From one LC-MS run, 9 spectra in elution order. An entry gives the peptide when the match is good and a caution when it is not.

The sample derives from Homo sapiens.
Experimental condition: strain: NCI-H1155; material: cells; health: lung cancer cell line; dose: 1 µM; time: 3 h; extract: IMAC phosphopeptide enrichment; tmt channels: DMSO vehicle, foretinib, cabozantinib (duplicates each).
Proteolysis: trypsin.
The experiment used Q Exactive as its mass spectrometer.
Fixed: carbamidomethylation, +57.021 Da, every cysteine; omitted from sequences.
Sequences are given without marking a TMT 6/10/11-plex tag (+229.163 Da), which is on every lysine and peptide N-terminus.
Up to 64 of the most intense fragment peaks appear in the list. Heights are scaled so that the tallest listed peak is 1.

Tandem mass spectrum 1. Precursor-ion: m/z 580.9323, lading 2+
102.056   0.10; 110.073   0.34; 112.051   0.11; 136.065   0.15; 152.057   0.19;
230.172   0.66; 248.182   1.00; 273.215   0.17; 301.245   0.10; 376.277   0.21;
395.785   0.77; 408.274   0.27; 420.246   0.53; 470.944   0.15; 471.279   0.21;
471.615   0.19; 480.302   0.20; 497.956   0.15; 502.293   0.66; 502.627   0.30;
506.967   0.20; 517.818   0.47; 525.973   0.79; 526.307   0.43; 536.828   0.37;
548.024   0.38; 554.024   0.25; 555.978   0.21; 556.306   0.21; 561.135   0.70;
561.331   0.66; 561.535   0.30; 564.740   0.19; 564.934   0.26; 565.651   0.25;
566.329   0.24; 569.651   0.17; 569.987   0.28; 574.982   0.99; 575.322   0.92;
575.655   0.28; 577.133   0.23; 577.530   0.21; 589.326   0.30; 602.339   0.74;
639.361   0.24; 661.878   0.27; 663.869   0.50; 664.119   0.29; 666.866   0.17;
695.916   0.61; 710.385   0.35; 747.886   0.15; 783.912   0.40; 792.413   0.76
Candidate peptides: no reliable match

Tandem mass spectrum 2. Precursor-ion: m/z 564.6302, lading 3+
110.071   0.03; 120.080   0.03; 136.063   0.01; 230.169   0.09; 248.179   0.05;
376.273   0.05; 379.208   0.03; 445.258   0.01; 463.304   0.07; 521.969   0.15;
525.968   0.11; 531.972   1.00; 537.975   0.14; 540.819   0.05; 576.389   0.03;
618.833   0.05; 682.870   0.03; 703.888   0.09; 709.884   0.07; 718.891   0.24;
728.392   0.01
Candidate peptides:
1. QSS[Phospho]SRFNLSK - 0.70
2. QSSS[Phospho]RFNLSK - 0.25
Protein match: Serine/threonine-protein phosphatase 2A 56 kDa regulatory subunit delta isoform (PPP2R5D, Q14738)
Position in protein: 87-96
Species: Homo sapiens
Assignments (first sequence):
- y1, 376.27
- y2, 463.30
- y3, 576.39
- y7++, 540.82
- b2, 445.26
- b5-H3PO4++, 379.21
- prec-H3PO4+++, 531.97
- immonium F, 120.08
- tag ion, 230.17

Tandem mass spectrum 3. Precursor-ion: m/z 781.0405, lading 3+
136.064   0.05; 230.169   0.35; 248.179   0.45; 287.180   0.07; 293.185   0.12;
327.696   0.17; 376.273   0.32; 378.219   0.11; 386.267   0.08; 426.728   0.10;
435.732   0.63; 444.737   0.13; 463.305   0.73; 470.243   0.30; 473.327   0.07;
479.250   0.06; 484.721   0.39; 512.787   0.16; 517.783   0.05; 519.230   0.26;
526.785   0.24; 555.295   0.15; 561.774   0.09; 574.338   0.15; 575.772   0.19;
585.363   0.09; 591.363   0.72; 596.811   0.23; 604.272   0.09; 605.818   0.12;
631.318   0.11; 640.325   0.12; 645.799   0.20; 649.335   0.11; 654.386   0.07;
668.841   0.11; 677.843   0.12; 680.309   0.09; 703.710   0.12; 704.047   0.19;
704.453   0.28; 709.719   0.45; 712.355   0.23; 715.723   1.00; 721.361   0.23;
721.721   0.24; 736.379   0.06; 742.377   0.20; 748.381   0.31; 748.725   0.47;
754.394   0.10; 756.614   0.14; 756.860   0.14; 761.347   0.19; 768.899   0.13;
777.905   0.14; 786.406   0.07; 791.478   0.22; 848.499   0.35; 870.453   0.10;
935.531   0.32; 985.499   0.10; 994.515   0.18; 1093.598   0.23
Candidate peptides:
1. RAQS[Phospho]TDS[Phospho]LGTSGSLQSK - 0.95
Protein match: Rab GTPase-binding effector protein 1 (RABEP1, Q15276)
Position in protein: 404-420
Species: Homo sapiens
Assignments:
- y1, 376.27
- y2, 463.31
- y3, 591.36
- y4, 704.45
- y5, 791.48
- y6, 848.50
- y7, 935.53
- y9, 1093.60
- b1, 386.27
- b3, 585.36
- b3++, 293.19
- b6++, 484.72
- y3-NH3, 574.34
- y3-H2O++, 287.18
- b4-H3PO4, 654.39
- b4-H3PO4++, 327.70
- b5-H3PO4++, 378.22
- b6-H3PO4, 870.45
- b6-H3PO4++, 435.73
- b7-H3PO4++, 519.23
- b8-H3PO4++, 575.77
- prec-H3PO4+++, 748.38
- tag ion, 230.17

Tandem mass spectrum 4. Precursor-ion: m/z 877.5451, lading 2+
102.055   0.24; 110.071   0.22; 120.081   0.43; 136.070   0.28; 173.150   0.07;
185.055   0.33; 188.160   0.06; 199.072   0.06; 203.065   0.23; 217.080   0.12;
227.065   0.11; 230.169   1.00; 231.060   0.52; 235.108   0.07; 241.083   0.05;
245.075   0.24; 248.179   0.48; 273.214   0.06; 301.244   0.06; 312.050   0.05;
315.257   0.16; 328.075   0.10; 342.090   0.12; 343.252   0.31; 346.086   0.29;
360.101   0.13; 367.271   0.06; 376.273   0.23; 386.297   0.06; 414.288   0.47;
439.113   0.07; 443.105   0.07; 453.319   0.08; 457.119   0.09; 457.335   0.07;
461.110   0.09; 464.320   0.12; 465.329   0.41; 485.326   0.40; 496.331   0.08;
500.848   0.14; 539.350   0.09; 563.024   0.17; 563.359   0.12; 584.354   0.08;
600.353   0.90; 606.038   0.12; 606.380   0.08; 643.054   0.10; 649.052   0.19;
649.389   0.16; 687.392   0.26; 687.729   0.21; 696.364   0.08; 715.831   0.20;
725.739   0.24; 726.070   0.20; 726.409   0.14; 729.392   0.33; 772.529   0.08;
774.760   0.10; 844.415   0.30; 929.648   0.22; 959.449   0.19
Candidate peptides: unassigned

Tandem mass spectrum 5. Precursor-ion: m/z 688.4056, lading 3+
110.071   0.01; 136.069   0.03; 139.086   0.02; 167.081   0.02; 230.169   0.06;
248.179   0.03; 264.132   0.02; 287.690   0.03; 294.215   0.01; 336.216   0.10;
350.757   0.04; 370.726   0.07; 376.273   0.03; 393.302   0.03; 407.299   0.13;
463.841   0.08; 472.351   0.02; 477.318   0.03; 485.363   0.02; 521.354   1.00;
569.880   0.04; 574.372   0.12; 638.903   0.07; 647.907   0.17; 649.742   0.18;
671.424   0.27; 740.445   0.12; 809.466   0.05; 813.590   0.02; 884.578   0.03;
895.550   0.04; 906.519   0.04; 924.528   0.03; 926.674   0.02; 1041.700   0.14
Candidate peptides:
1. KLLLDPSS[Phospho]PPTK - 0.98
Protein match: Ragulator complex protein LAMTOR1 (LAMTOR1, Q6IAA8)
Position in protein: 20-31
Species: Homo sapiens
Assignments:
- y1, 376.27
- y2, 477.32
- y3, 574.37
- y3++, 287.69
- y4, 671.42
- y4++, 336.22
- b1++, 294.22
- b2++, 350.76
- b3, 813.59
- b3++, 407.30
- b4, 926.67
- b4++, 463.84
- b5, 1041.70
- b5++, 521.35
- b6++, 569.88
- y5-H3PO4, 740.45
- y5-H3PO4++, 370.73
- y7-H3PO4, 924.53
- b8-H3PO4++, 647.91
- tag ion, 230.17

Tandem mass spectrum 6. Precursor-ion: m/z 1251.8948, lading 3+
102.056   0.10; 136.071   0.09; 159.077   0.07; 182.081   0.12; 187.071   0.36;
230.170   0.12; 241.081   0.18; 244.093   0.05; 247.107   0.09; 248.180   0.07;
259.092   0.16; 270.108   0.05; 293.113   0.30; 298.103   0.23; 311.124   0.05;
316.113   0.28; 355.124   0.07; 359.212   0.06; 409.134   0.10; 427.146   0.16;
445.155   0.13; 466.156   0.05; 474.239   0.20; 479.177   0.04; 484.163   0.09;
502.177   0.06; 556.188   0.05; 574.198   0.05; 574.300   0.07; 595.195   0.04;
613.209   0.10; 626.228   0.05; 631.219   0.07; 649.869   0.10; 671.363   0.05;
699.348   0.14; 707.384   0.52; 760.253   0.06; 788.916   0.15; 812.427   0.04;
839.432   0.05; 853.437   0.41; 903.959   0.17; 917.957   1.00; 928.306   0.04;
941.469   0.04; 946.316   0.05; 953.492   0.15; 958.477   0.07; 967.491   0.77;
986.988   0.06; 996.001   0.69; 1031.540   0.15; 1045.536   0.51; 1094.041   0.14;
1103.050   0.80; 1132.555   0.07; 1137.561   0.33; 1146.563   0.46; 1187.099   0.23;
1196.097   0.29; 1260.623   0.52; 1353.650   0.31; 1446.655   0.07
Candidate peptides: no peptide assigned

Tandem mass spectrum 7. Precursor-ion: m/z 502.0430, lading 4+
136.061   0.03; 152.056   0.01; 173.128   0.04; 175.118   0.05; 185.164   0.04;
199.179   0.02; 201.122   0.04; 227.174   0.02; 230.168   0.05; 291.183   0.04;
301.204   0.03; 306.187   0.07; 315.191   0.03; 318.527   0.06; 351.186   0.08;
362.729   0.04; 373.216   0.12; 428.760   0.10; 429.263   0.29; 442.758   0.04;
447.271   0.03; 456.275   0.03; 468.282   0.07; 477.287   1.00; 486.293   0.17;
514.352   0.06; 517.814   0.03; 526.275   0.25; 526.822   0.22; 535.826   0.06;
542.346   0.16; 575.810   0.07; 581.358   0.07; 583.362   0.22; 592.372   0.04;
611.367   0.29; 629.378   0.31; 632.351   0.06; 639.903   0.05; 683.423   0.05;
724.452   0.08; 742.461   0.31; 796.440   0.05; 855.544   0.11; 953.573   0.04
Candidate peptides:
1. AAGISLIVPGKS[Phospho]PTR - 0.98
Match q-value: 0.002
Protein match: Rap1 GTPase-activating protein 1 (RAP1GAP, P47736)
Position in protein: 473-487
Species: Homo sapiens
Assignments:
- y1, 175.12
- y3, 373.22
- y7++, 526.28
- y7+++, 351.19
- y8++, 575.81
- y9++, 632.35
- b1, 301.20
- b3, 429.26
- b4, 542.35
- b5, 629.38
- b6, 742.46
- b7, 855.54
- y6-H3PO4++, 428.76
- y7-H3PO4, 953.57
- y7-H3PO4++, 477.29
- y8-H3PO4++, 526.82
- y9-H3PO4++, 583.36
- y10-H3PO4++, 639.90
- y11-H3PO4++, 683.42
- b5-H2O, 611.37
- b6-H2O, 724.45
- a4, 514.35
- internal-IS-CO, 173.13
- internal-LI-CO, 199.18
- internal-IS, 201.12
- internal-LI, 227.17
- tag ion, 230.17

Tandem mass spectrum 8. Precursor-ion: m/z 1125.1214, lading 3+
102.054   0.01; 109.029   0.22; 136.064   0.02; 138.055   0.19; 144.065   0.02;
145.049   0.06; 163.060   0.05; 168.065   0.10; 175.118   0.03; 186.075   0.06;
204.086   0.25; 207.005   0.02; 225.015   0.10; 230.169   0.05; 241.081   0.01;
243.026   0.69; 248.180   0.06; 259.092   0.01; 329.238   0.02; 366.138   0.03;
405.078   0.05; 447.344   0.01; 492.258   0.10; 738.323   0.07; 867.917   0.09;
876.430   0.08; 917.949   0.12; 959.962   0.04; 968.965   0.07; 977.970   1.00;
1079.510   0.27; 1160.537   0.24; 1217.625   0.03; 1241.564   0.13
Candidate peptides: unassigned

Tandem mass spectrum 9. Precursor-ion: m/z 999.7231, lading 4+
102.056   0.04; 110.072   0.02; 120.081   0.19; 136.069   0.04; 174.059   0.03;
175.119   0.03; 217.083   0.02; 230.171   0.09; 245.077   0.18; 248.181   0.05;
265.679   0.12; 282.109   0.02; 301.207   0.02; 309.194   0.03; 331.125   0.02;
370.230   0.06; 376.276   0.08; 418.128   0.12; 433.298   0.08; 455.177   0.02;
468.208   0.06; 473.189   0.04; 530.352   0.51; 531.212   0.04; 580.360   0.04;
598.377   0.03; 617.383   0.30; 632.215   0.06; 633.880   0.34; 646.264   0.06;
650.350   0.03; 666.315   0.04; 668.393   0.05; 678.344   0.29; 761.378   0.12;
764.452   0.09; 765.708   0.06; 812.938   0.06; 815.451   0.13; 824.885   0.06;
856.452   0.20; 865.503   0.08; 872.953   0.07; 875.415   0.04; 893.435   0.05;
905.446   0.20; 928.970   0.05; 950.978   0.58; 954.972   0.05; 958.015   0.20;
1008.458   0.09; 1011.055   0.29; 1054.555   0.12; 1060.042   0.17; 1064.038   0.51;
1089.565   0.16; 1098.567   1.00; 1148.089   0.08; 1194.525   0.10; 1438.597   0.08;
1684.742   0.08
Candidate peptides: unidentified